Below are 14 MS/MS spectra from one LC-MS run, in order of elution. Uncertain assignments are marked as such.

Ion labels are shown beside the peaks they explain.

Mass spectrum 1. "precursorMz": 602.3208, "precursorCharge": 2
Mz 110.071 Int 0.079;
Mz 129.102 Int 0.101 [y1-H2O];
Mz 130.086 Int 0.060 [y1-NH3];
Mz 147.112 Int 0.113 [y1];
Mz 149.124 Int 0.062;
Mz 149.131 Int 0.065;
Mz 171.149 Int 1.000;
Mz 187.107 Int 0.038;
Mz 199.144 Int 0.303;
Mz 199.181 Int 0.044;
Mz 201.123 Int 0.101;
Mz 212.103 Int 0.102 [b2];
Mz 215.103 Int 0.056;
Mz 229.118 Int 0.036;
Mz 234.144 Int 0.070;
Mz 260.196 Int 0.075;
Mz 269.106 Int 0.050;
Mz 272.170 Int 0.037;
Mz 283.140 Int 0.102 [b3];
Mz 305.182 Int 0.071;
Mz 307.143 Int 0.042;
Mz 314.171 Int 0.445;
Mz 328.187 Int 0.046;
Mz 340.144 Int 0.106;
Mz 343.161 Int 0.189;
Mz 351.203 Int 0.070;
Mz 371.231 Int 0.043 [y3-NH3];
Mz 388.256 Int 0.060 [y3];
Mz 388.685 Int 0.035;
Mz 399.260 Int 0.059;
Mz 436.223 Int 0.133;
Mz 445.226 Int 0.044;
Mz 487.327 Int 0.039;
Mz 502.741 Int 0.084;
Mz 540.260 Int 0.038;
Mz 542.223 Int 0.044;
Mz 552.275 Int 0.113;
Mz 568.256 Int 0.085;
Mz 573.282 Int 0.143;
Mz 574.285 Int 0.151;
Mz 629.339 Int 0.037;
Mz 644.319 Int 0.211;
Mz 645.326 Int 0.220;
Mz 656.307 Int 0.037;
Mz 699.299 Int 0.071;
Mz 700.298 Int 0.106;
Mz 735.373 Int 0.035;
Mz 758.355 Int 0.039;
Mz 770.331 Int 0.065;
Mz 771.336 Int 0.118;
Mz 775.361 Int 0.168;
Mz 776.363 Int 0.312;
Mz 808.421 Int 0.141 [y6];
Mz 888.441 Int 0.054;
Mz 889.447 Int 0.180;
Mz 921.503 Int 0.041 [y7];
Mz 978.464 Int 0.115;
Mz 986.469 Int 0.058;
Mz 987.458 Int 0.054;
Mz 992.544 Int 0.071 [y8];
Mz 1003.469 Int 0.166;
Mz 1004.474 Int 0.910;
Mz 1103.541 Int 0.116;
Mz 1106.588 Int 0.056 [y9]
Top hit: PNAIYQELQK (prob. 0.85)
Share of listed intensity explained: 11%; Backbone bonds with an ion: 6 of 9; Species: Homo sapiens

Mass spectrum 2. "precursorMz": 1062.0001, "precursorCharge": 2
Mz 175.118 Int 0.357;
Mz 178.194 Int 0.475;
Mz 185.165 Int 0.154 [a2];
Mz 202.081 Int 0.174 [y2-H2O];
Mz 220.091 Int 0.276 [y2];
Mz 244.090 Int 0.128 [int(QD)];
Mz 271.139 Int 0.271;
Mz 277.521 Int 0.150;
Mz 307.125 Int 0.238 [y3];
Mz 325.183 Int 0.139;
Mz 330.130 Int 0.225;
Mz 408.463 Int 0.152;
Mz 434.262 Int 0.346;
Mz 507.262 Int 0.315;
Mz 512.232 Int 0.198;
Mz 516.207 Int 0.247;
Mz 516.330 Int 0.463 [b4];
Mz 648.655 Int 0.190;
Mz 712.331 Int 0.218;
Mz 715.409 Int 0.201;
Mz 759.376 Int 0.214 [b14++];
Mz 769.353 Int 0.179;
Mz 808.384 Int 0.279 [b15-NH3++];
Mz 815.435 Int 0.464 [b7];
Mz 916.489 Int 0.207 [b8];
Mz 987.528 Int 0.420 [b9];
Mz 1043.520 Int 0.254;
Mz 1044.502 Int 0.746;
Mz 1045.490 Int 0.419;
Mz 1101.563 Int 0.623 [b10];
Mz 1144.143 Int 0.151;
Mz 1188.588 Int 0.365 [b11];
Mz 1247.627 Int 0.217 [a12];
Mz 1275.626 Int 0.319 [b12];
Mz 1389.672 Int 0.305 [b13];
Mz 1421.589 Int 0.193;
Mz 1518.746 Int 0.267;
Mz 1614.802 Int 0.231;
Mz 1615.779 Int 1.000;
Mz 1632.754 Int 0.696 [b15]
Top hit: VLFRPSDTANSSNQDALSSN (prob. 0.99)
Share of listed intensity explained: 44%; Backbone bonds with an ion: 12 of 19; Species: Homo sapiens

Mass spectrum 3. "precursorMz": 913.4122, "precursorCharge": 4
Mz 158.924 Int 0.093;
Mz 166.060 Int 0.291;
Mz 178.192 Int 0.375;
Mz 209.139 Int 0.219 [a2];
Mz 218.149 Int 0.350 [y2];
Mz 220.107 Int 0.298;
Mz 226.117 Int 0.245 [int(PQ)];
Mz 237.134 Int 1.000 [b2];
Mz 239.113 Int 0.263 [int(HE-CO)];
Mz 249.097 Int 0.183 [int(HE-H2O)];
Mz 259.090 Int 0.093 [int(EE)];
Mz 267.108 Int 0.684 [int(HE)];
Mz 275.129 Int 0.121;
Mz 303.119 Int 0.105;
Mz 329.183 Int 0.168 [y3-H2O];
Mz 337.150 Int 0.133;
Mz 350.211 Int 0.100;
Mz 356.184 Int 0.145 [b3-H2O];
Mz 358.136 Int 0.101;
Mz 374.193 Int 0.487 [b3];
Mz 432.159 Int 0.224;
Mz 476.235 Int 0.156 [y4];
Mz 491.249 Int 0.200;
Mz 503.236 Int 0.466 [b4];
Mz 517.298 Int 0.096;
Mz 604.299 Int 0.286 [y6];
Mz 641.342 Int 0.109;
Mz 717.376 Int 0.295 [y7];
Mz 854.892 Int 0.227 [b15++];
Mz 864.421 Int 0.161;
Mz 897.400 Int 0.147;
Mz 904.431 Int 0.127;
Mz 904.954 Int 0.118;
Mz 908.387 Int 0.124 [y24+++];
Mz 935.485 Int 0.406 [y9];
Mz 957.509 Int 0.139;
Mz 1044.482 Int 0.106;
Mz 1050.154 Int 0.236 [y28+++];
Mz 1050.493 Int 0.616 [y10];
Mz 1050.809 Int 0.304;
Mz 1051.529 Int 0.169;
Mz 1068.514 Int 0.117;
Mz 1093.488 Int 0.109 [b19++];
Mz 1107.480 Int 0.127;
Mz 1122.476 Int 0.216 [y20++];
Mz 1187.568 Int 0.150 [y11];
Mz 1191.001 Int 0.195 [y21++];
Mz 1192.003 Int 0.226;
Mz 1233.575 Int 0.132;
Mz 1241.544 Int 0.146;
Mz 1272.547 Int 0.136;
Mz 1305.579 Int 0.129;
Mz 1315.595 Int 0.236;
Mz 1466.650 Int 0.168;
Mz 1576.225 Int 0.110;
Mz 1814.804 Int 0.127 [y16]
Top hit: VHHEPQLSDKVHN(+0.98)DAQSFDYDHDAFLGAEEAK (prob. 0.75)

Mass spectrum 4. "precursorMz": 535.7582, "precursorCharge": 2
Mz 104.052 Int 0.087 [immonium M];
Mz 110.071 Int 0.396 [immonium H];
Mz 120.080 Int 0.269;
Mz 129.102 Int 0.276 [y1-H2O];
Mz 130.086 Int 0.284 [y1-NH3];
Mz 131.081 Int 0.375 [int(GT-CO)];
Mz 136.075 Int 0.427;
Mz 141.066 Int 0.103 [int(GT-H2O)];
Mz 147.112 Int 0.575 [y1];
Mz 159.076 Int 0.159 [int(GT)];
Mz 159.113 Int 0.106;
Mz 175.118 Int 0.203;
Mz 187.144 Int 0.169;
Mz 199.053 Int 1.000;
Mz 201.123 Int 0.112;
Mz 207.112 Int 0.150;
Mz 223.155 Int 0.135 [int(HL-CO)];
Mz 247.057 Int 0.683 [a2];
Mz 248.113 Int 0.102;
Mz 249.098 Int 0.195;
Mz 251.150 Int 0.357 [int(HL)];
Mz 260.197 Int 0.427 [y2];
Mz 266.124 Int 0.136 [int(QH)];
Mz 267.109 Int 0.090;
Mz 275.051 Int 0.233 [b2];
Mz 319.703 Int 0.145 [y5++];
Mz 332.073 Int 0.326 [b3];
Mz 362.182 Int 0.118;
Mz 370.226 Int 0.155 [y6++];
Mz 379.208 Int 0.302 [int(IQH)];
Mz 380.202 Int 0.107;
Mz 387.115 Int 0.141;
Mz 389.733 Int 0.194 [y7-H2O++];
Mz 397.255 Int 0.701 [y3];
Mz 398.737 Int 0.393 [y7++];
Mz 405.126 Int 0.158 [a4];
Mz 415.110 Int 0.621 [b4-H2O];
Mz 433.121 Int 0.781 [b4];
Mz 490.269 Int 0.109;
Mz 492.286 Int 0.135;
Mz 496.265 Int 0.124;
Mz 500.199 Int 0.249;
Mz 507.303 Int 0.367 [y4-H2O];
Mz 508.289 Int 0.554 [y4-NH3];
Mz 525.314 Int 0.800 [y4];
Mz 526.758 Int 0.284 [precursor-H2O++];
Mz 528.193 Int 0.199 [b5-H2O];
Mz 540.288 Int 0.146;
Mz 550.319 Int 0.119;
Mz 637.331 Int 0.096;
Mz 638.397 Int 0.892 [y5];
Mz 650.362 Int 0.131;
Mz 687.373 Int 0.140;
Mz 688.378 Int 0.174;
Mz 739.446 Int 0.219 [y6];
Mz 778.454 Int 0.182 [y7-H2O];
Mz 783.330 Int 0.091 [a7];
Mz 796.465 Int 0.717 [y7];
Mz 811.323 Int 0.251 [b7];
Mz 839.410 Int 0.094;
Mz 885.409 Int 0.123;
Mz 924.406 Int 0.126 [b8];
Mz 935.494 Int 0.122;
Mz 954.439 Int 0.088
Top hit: C(+39.99)MGTIQHLK (prob. 0.75)

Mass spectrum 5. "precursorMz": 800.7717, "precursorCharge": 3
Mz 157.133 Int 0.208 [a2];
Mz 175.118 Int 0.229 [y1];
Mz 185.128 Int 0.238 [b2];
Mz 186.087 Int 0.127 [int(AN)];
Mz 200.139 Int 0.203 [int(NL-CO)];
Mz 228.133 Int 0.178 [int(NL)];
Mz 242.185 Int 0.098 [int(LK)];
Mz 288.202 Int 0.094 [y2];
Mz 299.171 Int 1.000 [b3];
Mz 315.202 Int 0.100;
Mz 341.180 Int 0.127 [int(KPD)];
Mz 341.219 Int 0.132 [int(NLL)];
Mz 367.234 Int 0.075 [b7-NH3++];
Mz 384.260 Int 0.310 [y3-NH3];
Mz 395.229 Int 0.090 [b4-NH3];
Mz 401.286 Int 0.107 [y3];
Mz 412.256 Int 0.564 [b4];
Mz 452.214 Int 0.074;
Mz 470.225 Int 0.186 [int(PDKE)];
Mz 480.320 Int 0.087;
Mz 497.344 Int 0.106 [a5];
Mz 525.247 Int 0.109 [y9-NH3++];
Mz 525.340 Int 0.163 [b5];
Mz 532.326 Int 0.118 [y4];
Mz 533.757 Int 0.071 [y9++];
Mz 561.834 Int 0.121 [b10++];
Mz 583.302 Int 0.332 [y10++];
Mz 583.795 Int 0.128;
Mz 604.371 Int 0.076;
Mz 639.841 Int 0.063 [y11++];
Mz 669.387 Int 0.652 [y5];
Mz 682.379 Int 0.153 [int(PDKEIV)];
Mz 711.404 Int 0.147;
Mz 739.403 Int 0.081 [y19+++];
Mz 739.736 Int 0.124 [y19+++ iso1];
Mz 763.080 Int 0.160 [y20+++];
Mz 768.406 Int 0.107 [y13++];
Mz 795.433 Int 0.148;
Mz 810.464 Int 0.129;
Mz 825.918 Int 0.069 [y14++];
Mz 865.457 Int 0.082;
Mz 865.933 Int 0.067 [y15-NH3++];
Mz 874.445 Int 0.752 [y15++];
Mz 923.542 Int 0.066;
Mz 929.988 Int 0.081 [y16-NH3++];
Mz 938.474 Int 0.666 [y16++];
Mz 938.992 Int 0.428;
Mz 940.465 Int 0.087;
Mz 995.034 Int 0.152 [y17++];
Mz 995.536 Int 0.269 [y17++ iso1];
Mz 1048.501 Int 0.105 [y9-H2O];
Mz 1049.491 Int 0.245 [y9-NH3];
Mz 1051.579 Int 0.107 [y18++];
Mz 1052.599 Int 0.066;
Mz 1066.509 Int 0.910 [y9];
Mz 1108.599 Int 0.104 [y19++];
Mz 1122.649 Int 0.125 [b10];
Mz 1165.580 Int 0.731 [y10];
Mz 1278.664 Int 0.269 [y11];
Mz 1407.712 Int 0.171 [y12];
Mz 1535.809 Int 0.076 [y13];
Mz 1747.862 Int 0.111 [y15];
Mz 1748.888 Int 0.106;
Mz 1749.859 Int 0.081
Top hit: IANLLKPDKEIVQDGD(-18.01)HMIIR (prob. 0.45) / IANLLKPDKEIVQD(-18.01)GDHMIIR (prob. 0.45)
Same sequence; the site is what is uncertain.
Species: Homo sapiens

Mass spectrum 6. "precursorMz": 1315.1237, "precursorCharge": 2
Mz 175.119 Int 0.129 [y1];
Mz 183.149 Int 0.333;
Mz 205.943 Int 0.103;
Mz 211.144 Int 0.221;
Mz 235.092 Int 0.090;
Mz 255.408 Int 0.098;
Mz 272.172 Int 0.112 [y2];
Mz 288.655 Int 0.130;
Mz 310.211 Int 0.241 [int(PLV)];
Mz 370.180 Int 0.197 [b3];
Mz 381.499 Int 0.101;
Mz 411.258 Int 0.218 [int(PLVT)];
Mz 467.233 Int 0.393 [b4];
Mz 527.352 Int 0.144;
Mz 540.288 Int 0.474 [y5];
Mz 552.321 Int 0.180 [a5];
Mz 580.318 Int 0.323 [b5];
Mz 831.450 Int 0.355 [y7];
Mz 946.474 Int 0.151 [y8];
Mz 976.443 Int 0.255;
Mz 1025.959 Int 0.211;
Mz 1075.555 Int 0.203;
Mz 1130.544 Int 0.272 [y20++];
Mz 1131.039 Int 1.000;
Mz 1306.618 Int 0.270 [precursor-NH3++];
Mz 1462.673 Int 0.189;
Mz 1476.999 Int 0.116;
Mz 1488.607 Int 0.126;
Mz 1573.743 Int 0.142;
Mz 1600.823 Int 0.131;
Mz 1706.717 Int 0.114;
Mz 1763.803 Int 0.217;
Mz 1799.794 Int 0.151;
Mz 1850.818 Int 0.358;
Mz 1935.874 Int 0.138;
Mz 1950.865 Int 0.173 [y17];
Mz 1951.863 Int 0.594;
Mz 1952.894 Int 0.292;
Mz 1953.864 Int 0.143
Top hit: C(+39.99)ILPLVTSGDEEEEKDYKGPNPR (prob. 0.40)

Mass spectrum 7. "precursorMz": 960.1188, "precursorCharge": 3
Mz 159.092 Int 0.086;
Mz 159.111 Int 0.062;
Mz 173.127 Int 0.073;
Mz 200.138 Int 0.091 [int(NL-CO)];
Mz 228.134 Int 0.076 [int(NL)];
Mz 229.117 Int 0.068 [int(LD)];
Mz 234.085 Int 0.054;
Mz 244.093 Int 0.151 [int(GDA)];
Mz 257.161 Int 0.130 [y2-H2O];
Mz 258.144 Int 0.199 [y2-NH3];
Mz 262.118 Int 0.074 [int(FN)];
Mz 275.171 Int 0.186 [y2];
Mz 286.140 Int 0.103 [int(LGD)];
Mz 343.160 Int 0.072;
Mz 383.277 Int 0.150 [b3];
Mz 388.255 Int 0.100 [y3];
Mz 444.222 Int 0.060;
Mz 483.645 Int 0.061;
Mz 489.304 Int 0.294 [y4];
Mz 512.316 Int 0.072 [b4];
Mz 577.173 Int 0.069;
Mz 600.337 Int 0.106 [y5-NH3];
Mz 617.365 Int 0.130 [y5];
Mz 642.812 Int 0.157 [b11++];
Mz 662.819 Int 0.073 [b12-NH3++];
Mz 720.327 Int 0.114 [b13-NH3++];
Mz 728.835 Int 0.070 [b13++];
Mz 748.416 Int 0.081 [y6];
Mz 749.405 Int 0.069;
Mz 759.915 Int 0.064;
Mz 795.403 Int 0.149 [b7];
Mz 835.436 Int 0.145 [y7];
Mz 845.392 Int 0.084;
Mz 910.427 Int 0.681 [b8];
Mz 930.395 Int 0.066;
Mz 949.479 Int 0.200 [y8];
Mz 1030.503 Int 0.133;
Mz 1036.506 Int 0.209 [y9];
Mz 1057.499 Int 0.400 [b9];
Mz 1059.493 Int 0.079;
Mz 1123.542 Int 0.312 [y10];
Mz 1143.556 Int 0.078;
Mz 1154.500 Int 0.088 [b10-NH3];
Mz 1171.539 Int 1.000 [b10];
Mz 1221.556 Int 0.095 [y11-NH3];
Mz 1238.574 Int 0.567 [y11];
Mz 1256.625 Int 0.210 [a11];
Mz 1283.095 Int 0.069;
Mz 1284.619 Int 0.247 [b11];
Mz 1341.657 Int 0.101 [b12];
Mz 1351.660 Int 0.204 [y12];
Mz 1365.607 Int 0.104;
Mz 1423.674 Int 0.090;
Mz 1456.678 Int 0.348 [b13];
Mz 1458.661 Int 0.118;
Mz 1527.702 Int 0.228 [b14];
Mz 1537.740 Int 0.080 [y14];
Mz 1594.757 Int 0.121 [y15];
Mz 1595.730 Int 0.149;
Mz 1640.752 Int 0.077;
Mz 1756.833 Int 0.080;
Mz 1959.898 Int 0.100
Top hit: RLLED(-18.01)GEDFNLGDALDSSNSMQTIQK (prob. 0.75) / RLLEDGE(-18.01)DFNLGDALDSSNSMQTIQK (prob. 0.10)
Same sequence; the site is what is uncertain.
Species: Homo sapiens

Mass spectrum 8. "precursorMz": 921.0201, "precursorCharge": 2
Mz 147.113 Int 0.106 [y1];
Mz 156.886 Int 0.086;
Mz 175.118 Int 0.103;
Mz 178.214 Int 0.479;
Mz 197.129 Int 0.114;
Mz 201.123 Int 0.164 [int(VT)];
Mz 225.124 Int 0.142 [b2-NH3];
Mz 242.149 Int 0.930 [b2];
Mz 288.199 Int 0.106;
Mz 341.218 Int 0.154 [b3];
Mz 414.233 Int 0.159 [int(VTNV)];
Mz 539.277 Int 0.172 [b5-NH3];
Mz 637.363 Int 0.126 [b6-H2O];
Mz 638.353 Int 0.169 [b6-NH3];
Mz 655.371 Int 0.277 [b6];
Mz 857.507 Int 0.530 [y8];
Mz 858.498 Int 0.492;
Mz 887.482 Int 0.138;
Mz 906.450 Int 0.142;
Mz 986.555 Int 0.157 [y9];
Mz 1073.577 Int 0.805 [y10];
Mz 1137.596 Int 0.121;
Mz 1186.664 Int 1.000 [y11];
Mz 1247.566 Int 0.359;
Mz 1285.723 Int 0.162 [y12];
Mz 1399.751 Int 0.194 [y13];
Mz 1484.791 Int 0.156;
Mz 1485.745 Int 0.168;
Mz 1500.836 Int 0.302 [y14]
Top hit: LQVTNVLSQ(+0.98)PLTQATVK (prob. 0.75) / LQVTNVLSQPLTQ(+0.98)ATVK (prob. 0.20)
Same sequence; the site is what is uncertain.
Species: Homo sapiens

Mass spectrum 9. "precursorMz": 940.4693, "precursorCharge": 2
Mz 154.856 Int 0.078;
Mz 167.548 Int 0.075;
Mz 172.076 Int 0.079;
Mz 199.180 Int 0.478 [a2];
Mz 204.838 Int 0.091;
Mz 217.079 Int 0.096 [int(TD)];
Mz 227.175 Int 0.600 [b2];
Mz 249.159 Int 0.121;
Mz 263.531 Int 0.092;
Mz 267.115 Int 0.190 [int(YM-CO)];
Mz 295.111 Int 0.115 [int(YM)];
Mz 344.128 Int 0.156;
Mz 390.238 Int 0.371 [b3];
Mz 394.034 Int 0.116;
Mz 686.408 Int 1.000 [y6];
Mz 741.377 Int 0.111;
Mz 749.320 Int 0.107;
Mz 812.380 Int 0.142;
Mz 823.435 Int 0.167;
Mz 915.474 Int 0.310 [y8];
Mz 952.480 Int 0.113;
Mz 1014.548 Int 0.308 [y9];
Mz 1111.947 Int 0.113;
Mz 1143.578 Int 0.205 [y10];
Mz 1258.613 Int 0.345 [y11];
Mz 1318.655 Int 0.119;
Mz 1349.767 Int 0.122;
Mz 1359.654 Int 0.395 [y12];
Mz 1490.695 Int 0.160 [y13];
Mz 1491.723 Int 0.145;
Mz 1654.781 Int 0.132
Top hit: ILYMTDEVNDPS(+27.99)LTIK (prob. 0.60) / ILYMTDEVNDPSLT(+27.99)IK (prob. 0.30)
Same sequence; the site is what is uncertain.
Species: Homo sapiens

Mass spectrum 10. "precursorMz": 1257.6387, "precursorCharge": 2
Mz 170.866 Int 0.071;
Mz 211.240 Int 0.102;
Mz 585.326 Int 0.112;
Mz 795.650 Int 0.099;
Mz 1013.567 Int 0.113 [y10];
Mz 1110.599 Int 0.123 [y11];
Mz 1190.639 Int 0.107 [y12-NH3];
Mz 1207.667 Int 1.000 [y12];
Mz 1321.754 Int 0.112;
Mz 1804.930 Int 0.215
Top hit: SSSLNSTDSGSGLLPPGLQATPELGK as its M+1 isotope (prob. 0.60)

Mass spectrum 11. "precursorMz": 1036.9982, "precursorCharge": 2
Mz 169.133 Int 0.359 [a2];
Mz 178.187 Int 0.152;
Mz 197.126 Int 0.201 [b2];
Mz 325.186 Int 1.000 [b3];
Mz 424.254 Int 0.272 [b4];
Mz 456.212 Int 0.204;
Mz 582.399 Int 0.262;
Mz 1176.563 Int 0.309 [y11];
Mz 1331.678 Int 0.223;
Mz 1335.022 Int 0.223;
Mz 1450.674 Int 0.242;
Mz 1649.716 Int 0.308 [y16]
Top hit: PVQVAEGSEPDGFWEALGGK (prob. 0.60)

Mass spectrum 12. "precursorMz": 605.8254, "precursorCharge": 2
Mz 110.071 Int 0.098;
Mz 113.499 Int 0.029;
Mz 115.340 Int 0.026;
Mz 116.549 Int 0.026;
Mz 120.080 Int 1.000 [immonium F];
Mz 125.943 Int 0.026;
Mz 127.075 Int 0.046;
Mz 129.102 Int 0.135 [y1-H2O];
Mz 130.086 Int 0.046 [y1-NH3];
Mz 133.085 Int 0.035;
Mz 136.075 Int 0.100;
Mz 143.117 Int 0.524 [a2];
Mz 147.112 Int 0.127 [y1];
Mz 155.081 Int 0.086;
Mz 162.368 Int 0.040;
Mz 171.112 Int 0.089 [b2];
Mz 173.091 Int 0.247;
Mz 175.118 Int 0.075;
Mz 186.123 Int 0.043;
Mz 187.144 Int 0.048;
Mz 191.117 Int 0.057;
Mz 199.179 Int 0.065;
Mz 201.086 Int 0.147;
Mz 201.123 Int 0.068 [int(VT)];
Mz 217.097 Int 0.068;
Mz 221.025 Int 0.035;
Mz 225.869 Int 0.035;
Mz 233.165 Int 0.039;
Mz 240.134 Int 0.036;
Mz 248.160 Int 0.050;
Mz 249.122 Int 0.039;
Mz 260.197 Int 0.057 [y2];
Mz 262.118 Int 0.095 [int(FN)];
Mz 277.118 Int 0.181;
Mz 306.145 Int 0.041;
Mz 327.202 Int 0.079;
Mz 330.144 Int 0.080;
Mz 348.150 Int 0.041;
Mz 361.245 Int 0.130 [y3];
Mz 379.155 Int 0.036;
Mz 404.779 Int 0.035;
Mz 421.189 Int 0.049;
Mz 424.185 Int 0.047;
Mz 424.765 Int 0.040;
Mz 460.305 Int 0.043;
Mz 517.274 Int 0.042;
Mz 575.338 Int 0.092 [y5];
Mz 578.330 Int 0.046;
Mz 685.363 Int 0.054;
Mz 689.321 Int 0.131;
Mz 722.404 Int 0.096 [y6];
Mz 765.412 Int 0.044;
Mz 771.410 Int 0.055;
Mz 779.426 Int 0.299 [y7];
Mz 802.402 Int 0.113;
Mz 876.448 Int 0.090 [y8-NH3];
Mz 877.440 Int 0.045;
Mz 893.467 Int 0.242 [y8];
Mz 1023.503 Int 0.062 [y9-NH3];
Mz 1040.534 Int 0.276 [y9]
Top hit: GIFNGFS(+27.99)VTLK (prob. 0.90)
Share of listed intensity explained: 56%; Backbone bonds with an ion: 8 of 10; Species: Homo sapiens

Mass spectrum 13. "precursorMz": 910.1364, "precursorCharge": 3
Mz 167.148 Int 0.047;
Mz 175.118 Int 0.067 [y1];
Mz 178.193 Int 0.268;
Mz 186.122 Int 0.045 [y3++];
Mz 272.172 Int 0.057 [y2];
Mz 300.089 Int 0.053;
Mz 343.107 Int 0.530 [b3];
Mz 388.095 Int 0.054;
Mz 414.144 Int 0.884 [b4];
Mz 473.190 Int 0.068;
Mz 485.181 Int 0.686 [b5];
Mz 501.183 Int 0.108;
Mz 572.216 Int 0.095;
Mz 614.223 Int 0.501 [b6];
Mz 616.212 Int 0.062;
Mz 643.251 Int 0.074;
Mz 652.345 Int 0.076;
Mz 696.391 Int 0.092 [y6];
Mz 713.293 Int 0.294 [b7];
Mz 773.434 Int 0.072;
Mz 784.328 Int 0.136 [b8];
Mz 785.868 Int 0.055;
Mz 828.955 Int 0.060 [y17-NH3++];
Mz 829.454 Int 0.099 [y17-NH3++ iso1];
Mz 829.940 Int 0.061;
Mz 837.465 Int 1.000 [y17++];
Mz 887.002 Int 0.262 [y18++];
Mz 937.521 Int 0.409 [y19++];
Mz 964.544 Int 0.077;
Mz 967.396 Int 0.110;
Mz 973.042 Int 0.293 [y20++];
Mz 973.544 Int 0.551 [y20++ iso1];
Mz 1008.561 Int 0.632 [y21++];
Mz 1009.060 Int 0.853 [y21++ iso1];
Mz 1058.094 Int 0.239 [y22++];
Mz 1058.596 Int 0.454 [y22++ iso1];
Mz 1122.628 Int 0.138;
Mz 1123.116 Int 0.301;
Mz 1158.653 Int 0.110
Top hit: C(+57.02)AQ(-17.03)AAEVAATVPGAGVGNVGLRPPMVPR (prob. 0.40)

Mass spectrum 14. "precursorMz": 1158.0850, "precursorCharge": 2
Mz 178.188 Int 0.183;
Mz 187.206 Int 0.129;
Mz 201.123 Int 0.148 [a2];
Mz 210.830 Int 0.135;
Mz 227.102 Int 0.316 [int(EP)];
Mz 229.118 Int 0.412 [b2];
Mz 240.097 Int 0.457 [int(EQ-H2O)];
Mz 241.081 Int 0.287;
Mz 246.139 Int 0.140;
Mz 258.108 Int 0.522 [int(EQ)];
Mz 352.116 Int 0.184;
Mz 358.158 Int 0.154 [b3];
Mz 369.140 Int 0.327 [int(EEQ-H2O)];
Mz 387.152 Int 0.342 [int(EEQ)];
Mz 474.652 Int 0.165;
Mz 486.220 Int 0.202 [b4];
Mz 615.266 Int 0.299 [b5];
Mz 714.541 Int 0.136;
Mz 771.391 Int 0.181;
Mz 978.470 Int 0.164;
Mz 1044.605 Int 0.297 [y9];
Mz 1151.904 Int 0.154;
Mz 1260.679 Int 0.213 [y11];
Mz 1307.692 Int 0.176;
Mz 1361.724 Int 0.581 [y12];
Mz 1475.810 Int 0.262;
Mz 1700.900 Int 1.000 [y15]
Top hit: VEEQEPELTS(+27.99)TPNFVVEVIK (prob. 0.25) / VEEQEPELTST(+27.99)PNFVVEVIK (prob. 0.10)
Same sequence; the site is what is uncertain.

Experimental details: Sample source (organism): Homo sapiens. Conditions of this sample: material: retinal pigment epithelium, organelle-enriched fraction; clinical group: early AMD (Minnesota Grading System stage 2). Digestion was done with trypsin. The data come from Orbitrap Fusion Lumos.